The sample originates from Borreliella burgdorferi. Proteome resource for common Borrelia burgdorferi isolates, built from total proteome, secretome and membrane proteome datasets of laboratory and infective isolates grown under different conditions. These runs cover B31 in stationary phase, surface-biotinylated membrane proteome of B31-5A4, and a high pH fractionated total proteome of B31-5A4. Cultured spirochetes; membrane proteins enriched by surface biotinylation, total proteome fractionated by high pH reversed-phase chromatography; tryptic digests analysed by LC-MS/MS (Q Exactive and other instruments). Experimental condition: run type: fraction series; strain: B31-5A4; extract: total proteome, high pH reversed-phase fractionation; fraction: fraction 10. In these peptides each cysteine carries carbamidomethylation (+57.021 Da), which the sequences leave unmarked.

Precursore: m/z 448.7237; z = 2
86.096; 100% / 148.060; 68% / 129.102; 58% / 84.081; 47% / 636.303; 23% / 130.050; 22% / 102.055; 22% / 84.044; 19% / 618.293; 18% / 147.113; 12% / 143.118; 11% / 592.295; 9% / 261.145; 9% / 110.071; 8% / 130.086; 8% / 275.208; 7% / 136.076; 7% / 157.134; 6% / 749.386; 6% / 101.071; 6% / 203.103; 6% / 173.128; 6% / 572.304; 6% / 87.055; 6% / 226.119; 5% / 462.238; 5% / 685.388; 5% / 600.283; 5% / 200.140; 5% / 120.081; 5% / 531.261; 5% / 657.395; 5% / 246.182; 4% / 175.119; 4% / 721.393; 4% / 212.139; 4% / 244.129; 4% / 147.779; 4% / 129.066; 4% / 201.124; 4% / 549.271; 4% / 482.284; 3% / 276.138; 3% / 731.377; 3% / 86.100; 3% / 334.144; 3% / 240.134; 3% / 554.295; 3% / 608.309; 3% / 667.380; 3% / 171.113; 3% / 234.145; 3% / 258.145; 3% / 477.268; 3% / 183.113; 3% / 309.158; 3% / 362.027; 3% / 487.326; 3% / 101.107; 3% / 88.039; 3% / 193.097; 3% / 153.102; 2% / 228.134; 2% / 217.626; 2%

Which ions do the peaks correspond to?
148.060	y1 +E
261.145	y2 +L
276.138	b2 +KM(ox)
462.238	b4 +SV
549.271	b5 +S
636.303	b6 +S
749.386	b7 +L
130.050	y1-18
212.139	b2-64
531.261	b5-18
572.304	b6-64
618.293	b6-18
685.388	b7-64
731.377	b7-18
101.107	a1
608.309	a6
721.393	a7
173.128	int. SL-28
183.113	int. SL-18
201.124	int. SL
334.144	int. M(ox)SV
84.044	imm E-18
84.081	imm K-17
86.096	imm L/I
102.055	imm E

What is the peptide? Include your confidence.
KM(ox)SVSSLE, 99%

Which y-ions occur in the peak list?
y1 and y2.